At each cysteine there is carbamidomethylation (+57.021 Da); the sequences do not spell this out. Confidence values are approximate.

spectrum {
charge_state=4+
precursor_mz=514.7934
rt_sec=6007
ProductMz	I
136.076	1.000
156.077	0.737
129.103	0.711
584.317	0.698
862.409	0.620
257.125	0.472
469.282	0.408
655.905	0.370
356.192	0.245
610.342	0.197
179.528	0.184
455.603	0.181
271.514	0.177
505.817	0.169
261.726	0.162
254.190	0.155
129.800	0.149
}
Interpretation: DVRAAAYDLAKATKLLVTH
Probability correct: 90%
Modified residues: none; Elemental formula: C92H154N26O27; Calculated monoisotopic mass: 2055.1477 Da; Mass error: -1.5 ppm; Matched intensity: 63%; Protein: ARF GTPase-activating protein GIT2 (LOC113504452, A0A7E5WQB4); Protein positions: 688-706; Measured neutral mass: 2055.144 Da; Termini: one end was not made by the enzyme; Order not shown by the fragments: D1-A6, Y7-D8, L9-L15
Annotated peaks: 136.076 imm(Y), 156.077 y1, 257.125 y2, 356.192 y3, 469.282 y4, 584.317 b6, 862.409 b8

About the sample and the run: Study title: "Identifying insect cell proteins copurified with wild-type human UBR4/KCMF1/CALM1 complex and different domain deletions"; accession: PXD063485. Source organism: Trichoplusia ni. Digestion enzyme: Asp-N. Note that the data were acquired on Orbitrap Exploris 480 with HCD fragmentation.